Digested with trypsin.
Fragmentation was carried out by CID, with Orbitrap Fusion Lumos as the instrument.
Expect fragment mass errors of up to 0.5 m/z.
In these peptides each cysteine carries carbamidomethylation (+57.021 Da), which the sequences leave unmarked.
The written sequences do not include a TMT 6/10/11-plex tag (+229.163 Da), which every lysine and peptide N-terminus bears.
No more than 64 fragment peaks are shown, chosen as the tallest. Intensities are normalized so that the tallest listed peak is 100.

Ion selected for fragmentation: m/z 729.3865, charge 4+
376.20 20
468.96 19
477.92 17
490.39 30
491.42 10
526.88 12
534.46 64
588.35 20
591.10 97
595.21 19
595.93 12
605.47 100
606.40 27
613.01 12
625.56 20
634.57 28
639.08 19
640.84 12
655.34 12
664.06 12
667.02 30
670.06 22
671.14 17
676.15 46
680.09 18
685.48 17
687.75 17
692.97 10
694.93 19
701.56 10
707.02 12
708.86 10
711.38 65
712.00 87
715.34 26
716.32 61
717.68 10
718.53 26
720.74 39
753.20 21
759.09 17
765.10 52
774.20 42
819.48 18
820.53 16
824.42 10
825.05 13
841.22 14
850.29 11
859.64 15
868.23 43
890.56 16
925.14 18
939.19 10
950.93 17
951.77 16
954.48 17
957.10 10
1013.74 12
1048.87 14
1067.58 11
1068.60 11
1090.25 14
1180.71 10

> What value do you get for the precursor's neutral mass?
The m/z less the proton mass (1.00728), all multiplied by 4, is 2913.517 Da.

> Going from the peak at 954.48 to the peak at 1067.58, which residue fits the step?
Subtraction gives 113.10, which matches the residue mass of leucine or isoleucine (L/I) (113.08).

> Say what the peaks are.
490.39 y2; 605.47 y3; 718.53 y4; 819.48 y5; 890.56 y6; 694.93 y10²⁺; 774.20 y12²⁺; 868.23 y14²⁺; 954.48 b6; 1067.58 b7; 534.46 b7²⁺; 1180.71 b8; 591.10 b8²⁺; 720.74 b11²⁺; 1048.87 b17²⁺; 711.38 b11-H2O²⁺; 588.35 b3-H2O or y3-NH3; 491.42 y2 isotope

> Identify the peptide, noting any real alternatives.
TQM(ox)NSFLLSTASQQEIATLDNK (confidence 99%)

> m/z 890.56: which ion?
The signal at m/z 890.56 corresponds to y6, namely the last 6 residues (ATLDNK), charge 1+.

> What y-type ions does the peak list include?
y2, y3, y4, y5, y6, y10, y12 and y14.

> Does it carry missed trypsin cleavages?
None were missed.